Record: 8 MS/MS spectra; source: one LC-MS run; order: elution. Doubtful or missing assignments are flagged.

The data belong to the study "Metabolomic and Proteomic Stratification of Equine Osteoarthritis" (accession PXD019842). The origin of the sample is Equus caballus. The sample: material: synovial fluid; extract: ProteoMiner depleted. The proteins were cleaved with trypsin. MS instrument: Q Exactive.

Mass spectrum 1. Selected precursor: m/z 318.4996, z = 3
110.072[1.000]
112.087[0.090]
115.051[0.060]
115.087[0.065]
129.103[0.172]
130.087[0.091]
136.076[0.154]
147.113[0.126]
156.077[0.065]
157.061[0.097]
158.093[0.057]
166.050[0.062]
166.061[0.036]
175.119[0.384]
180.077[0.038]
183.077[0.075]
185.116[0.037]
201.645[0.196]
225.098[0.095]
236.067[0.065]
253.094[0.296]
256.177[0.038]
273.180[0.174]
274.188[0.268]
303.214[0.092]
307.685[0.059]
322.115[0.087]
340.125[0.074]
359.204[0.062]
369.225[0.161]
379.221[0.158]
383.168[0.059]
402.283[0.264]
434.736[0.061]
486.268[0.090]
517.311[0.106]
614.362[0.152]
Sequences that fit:
#1 SDHPDVRK, probability 0.99
Assignments: 147.113 [y1+]; 303.214 [y2+]; 402.283 [y3+]; 201.645 [y3++]; 517.311 [y4+]; 614.362 [y5+]; 307.685 [y5++]; 340.125 [b3+]; 129.103 [y1-H2O+]; 130.087 [y1-NH3+]; 322.115 [b3-H2O+]; 225.098 [DH-CO internal]; 253.094 [DH internal]; 256.177 [VR internal]; 110.072 [immonium H]; 112.087 [immonium R-NH3]

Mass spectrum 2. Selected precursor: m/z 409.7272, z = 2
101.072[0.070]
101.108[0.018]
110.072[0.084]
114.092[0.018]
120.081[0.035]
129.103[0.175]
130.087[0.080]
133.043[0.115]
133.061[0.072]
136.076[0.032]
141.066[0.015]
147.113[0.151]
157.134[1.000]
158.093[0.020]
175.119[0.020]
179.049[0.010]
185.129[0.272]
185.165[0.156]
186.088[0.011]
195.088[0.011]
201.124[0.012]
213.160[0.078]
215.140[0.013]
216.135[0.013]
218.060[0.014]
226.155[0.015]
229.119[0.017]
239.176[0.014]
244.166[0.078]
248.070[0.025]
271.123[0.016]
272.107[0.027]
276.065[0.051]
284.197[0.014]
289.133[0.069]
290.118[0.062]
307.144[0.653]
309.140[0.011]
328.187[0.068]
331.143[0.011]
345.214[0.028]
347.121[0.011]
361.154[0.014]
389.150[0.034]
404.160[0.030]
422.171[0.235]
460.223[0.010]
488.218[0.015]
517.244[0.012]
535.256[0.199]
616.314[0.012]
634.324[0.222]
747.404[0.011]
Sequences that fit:
#1 AIVLDC[Carbamidomethyl]K, probability 0.99
Assignments: 147.113 [y1+]; 307.144 [y2+]; 422.171 [y3+]; 535.256 [y4+]; 634.324 [y5+]; 747.404 [y6+]; 185.129 [b2+]; 284.197 [b3+]; 129.103 [y1-H2O+]; 130.087 [y1-NH3+]; 289.133 [y2-H2O+]; 290.118 [y2-NH3+]; 404.160 [y3-H2O+]; 517.244 [y4-H2O+]; 616.314 [y5-H2O+]; 157.134 [a2+]; 185.165 [IV-CO internal]; 201.124 [LD-CO internal]; 213.160 [IV internal]; 229.119 [LD internal]; 248.070 [DC[Carbamidomethyl]-CO internal]; 276.065 [DC[Carbamidomethyl] internal]; 328.187 [VLD internal]; 389.150 [LDC[Carbamidomethyl] internal]; 488.218 [VLDC[Carbamidomethyl] internal]; 101.108 [immonium K]; 133.043 [immonium C(cam)]

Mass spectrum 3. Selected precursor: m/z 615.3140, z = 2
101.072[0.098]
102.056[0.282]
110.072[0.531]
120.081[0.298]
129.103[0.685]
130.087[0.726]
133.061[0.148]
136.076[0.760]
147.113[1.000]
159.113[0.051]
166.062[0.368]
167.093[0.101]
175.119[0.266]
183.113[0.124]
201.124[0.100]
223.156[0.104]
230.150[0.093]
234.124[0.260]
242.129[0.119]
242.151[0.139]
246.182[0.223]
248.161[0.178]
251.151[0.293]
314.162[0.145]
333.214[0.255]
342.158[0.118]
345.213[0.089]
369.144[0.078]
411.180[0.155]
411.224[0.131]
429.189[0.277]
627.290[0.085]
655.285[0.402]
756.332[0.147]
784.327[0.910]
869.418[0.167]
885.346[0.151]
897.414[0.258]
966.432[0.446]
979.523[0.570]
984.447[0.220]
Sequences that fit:
#1 [Carbamidomethyl]-HFSPEEISVK, probability 0.55
#2 H[Carbamidomethyl]FSPEEISVK, probability 0.15
The doubt is over which residue is modified.
Assignments (top candidate): 147.113 [y1+]; 246.182 [y2+]; 333.214 [y3+]; 342.158 [b2+]; 429.189 [b3+]; 655.285 [b5+]; 784.327 [b6+]; 897.414 [b7+]; 984.447 [b8+]; 129.103 [y1-H2O+]; 130.087 [y1-NH3+]; 411.180 [b3-H2O+]; 966.432 [b8-H2O+]; 167.093 [a1+]; 314.162 [a2+]; 627.290 [a5+]; 756.332 [a6+]; 869.418 [a7+]; 183.113 [IS-H2O internal]; 201.124 [IS internal]; 102.056 [immonium E]; 110.072 [immonium H]; 120.081 [immonium F]

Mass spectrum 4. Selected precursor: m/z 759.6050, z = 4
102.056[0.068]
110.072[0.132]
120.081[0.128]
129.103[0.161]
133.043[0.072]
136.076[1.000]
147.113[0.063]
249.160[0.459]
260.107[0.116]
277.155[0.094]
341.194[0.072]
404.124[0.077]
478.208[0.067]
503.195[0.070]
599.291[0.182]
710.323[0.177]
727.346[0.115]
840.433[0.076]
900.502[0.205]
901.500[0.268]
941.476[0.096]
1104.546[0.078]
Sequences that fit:
#1 IYGSDEDLC[Carbamidomethyl]ARPYYEVYTIQGNSHGK, probability 0.90
Assignments: 147.113 [y1+]; 341.194 [y3+]; 599.291 [y6+]; 727.346 [y7+]; 840.433 [y8+]; 941.476 [y9+]; 1104.546 [y10+]; 277.155 [b2+]; 129.103 [y1-H2O+]; 710.323 [y7-NH3+]; 249.160 [a2+]; 102.056 [immonium E]; 110.072 [immonium H]; 133.043 [immonium C(cam)]; 136.076 [immonium Y]

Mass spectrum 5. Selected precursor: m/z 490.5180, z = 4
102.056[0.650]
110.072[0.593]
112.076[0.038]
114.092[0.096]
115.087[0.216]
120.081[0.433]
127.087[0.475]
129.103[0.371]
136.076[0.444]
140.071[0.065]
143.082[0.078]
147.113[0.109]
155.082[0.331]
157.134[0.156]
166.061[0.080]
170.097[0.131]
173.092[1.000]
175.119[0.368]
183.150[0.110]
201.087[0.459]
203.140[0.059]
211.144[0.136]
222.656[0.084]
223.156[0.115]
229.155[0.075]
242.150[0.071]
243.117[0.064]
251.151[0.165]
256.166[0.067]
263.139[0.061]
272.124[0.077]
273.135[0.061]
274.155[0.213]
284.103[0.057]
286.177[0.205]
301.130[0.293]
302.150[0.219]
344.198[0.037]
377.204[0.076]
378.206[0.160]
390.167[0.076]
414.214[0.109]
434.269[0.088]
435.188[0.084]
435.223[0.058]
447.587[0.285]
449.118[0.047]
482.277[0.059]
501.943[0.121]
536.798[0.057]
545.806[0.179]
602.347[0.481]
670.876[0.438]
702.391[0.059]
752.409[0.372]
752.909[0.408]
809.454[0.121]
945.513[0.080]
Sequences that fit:
#1 AEAAIYHLQLFEELRR, probability 0.99
Assignments: 175.119 [y1+]; 222.656 [y3++]; 702.391 [y5+]; 545.806 [y8++]; 602.347 [y9++]; 670.876 [y10++]; 447.587 [y10+++]; 752.409 [y11++]; 501.943 [y11+++]; 201.087 [b2+]; 272.124 [b3+]; 945.513 [y7-NH3+]; 536.798 [y8-H2O++]; 173.092 [a2+]; 115.087 [AA-CO internal]; 143.082 [AA internal]; 223.156 [HL-CO internal]; 242.150 [LQ internal]; 251.151 [HL internal]; 256.166 [AAI internal]; 273.135 [YH-CO internal]; 301.130 [YH internal]; 414.214 [IYH internal]; 102.056 [immonium E]; 110.072 [immonium H]; 120.081 [immonium F]; 136.076 [immonium Y]; 752.909 [y11++ 13C]

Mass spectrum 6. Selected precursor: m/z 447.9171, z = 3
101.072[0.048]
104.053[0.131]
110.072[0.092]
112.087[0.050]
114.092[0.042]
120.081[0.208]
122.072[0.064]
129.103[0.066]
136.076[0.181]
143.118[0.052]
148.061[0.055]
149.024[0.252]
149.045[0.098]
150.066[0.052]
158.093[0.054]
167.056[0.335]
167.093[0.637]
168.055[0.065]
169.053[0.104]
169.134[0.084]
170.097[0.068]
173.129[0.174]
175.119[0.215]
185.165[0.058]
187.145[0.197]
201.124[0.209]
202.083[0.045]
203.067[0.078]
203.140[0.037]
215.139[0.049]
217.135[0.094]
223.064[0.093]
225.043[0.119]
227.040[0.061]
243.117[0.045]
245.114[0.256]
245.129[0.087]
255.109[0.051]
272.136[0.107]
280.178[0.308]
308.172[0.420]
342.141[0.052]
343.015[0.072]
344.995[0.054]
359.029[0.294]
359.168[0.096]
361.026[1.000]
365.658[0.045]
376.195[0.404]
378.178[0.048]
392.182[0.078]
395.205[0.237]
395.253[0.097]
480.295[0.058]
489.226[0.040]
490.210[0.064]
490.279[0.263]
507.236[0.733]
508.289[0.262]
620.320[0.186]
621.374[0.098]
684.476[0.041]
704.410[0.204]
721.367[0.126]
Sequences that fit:
#1 H[Carbamidomethyl]LSLLTIMSNR, probability 0.50
#2 [Carbamidomethyl]-HLSLLTIMSNR, probability 0.25
The doubt is over which residue is modified.
Assignments (top candidate): 175.119 [y1+]; 376.195 [y3+]; 507.236 [y4+]; 620.320 [y5+]; 721.367 [y6+]; 308.172 [b2+]; 395.205 [b3+]; 508.289 [b4+]; 621.374 [b5+]; 158.093 [y1-NH3+]; 272.136 [y2-NH3+]; 359.168 [y3-NH3+]; 489.226 [y4-H2O+]; 490.210 [y4-NH3+]; 245.114 [y4-H2O++]; 490.279 [b4-H2O+]; 704.410 [b6-H2O+]; 167.093 [a1+]; 280.178 [a2+]; 480.295 [a4+]; 173.129 [LS-CO internal]; 187.145 [LT-CO internal]; 201.124 [LS internal]; 202.083 [SN internal]; 215.139 [LT internal]; 104.053 [immonium M]; 110.072 [immonium H]; 112.087 [immonium R-NH3]

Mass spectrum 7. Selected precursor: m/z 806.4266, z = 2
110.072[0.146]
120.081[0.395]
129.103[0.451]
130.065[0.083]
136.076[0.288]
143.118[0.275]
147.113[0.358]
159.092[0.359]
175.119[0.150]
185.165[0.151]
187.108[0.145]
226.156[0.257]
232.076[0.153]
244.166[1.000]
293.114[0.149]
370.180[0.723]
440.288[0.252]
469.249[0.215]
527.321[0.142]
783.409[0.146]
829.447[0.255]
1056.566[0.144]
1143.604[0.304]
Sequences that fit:
#1 C[Pyro-carbamidomethyl]ILVSNLSNTSPVPK, probability 0.70
Assignments: 147.113 [y1+]; 244.166 [y2+]; 440.288 [y4+]; 527.321 [y5+]; 829.447 [y8+]; 1056.566 [y10+]; 1143.604 [y11+]; 370.180 [b3+]; 469.249 [b4+]; 783.409 [b7+]; 129.103 [y1-H2O+]; 226.156 [y2-H2O+]; 187.108 [VS internal]

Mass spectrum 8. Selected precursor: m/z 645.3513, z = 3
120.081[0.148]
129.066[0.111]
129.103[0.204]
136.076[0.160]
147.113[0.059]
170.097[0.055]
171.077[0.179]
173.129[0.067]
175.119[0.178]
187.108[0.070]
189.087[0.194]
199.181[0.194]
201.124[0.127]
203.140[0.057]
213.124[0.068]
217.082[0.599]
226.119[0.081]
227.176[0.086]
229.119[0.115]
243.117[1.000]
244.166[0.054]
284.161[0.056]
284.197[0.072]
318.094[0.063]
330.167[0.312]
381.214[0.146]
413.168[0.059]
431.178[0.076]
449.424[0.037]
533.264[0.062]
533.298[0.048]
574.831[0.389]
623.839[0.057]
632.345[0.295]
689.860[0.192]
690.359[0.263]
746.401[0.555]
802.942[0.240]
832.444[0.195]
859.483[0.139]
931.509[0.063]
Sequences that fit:
#1 TDLLLDDSLVSLFGNRR, probability 0.90
Assignments: 175.119 [y1+]; 574.831 [y10++]; 632.345 [y11++]; 689.860 [y12++]; 746.401 [y13++]; 802.942 [y14++]; 859.483 [y15++]; 217.082 [b2+]; 330.167 [b3+]; 832.444 [y7-NH3+]; 931.509 [y8-NH3+]; 189.087 [a2+]; 173.129 [SL-CO internal]; 187.108 [VS internal]; 199.181 [LL-CO internal]; 201.124 [SL internal]; 227.176 [LL internal]; 229.119 [DL internal]; 318.094 [DDS internal]; 431.178 [LDDS internal]; 120.081 [immonium F]; 690.359 [y12++ 13C]